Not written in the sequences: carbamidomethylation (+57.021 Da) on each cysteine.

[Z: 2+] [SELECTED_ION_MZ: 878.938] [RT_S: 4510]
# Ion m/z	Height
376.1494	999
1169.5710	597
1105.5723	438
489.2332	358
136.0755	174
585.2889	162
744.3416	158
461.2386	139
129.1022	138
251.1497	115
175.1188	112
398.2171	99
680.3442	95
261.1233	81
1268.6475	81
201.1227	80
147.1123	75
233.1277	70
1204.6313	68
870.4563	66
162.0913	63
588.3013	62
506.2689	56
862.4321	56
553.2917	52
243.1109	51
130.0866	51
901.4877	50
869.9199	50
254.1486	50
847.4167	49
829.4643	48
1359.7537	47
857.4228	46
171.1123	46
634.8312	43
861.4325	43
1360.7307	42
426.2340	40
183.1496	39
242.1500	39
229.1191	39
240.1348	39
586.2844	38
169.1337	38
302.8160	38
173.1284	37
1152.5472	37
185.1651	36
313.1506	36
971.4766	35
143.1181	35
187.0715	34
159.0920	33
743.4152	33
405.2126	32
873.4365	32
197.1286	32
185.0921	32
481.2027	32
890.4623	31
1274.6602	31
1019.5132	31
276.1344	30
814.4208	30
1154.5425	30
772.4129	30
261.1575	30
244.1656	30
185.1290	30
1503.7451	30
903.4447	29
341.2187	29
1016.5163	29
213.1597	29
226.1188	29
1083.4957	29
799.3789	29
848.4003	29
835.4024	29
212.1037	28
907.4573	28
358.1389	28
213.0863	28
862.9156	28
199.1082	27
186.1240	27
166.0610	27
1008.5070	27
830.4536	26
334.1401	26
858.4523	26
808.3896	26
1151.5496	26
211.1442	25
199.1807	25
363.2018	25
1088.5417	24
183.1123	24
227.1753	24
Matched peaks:
* 175.1188 = y1 +R
* 363.2018 = y3 +TS
* 744.3416 = y6 +PHM[Oxidation]
* 857.4228 = y7 +L
* 971.4766 = y8 +N
* 1169.5710 = y10 +PT
* 585.2889 = y10 2+
* 1268.6475 = y11 +V
* 261.1233 = b2 +[Acetyl]-FA
* 376.1494 = b3 +D
* 489.2332 = b4 +I
* 588.3013 = b5 +V
* 680.3442 = y6-CH4SO
* 1105.5723 = y10-CH4SO
* 1151.5496 = y10-H2O
* 1152.5472 = y10-NH3
* 553.2917 = y10-CH4SO 2+
* 243.1109 = b2-H2O
* 358.1389 = b3-H2O
* 162.0913 = a1
* 233.1277 = a2
* 461.2386 = a4
* 169.1337 = internal VP-CO
* 171.1123 = internal PT-CO
* 183.1496 = internal LP-CO
* 185.1651 = internal IV-CO
* 187.0715 = internal AD
* 197.1286 = internal VP
* 199.1082 = internal PT
* 201.1227 = internal DI-CO
* 211.1442 = internal LP
* 213.1597 = internal IV
* 229.1191 = internal DI
* 313.1506 = internal PTN
* 426.2340 = internal PTNL
Top hit: [Acetyl]-FADIVPTNLPHM[Oxidation]TSR
Match confidence: moderate
Alternative assignments: [Acetyl]-FADIVPTNLPH[Oxidation]MTSR - very weak
The doubt is over which residue is modified.
Protein: Cytochrome P450 2D26 (Cyp2d26, Q8CIM7)
Residues: 369-383
Species: Mus musculus

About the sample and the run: Sample from Mus musculus. Protein digestion was performed with trypsin. Ion dissociation was performed by HCD.